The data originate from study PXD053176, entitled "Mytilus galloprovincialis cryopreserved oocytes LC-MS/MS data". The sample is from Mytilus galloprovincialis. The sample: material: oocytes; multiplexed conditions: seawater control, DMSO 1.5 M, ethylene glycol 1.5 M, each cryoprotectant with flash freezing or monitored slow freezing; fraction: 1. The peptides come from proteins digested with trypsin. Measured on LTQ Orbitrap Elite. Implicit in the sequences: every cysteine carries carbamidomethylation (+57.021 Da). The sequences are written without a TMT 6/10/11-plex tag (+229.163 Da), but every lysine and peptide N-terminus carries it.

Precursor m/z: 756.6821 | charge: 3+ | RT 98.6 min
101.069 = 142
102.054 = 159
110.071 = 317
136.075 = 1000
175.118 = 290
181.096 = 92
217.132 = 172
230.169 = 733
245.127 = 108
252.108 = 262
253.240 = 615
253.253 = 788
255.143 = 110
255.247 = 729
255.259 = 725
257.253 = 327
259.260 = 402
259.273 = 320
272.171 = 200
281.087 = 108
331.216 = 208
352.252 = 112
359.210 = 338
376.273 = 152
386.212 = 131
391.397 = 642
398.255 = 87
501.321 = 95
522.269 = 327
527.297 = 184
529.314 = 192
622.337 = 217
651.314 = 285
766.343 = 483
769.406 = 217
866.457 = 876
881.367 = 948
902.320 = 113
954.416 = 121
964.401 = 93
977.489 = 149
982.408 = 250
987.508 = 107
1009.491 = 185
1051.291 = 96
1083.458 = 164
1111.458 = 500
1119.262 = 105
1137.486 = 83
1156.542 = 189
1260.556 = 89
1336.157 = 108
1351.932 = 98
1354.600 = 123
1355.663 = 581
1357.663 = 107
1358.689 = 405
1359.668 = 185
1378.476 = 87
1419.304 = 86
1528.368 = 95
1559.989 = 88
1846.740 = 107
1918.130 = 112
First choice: EYEDDTEYQPFVHNPR
ID confidence: 99%
Modified residues: only the fixed ones
Chemical formula: C98[13C]4H143N24[15N]O34
Calculated mass: 2267.0334 Da
Cleavages seen: 13 of 15
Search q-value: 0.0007
From protein: Cleavage and polyadenylation specificity factor subunit 3 (MGAL_10B065064, A0A8B6FLW9)
Protein's organism: Mytilus galloprovincialis
Neutral mass: 2267.024 Da
Assignments: immonium Q at 101.069 | immonium E at 102.054 | immonium H at 110.071 | immonium Y at 136.075 | y1 at 175.118 | cleaved tag at 230.169 | y2-NH3 at 255.143 | y2 at 272.171 | a1 at 331.216 | b1 at 359.210 | y3 at 386.212 | b2 at 522.269 | y5 at 622.337 | b3 at 651.314 | b4 at 766.343 | y6 at 769.406 | y7 at 866.457 | b5 at 881.367 | a6 at 954.416 | b6-H2O at 964.401 | y8-NH3 at 977.489 | b6 at 982.408 | a7 at 1083.458 | b7 at 1111.458